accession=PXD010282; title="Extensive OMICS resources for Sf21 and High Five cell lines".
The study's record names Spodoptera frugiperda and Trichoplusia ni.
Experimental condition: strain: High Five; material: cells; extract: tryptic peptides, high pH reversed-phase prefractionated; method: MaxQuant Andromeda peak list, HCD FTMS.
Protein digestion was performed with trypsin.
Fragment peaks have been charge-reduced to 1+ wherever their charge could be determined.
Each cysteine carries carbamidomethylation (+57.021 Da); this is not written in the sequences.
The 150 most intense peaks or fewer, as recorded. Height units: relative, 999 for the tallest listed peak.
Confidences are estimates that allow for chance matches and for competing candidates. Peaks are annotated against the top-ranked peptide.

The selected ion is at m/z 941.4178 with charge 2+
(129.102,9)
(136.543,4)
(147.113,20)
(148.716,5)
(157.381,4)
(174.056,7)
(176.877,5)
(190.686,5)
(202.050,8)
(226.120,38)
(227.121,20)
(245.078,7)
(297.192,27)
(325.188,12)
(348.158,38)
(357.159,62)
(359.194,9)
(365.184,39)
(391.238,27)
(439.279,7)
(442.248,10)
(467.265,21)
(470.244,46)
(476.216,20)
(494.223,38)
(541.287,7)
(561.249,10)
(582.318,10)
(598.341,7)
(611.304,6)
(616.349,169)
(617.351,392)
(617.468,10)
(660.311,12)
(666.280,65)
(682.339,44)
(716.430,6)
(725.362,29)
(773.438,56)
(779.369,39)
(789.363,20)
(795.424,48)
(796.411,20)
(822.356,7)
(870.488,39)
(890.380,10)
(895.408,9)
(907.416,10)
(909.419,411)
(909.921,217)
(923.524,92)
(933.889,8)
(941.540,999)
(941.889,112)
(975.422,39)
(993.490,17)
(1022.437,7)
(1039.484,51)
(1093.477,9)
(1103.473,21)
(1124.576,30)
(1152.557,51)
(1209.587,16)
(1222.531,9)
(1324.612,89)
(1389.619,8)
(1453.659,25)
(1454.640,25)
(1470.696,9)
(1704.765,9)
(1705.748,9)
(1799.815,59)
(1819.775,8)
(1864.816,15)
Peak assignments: [(147.113, "y1 +K"), (365.184, "y2 +W[Dioxidation]"), (494.223, "y3 +E"), (666.280, "y5 +GD"), (779.369, "y6 +L"), (907.416, "y7 +Q"), (1022.437, "y8 +D"), (1093.477, "y9 +A"), (1222.531, "y10 +E"), (561.249, "b5"), (660.311, "b6 +V"), (789.363, "b7 +E"), (975.422, "b9 +AD"), (1103.473, "b10 +Q"), (129.102, "y1-H2O"), (348.158, "y2-NH3"), (476.216, "y3-H2O"), (890.380, "y7-NH3"), (725.362, "b7-CH4SO"), (1039.484, "b10-CH4SO"), (1209.587, "b12-CH4SO"), (1324.612, "b13-CH4SO"), (1453.659, "b14-CH4SO"), (909.419, "precursor-CH4SO^2"), (909.921, "precursor-CH4SO^2+i")]
ID: RM[Oxidation]GAEVEADQLGDEW[Dioxidation]K
Chance of being right: 0.90
Other candidates: none
Chemical formula: C77H120N22O31S
Precursor error: -0.0 ppm
Share of listed intensity explained: 32%
Bonds covered: 10 of 15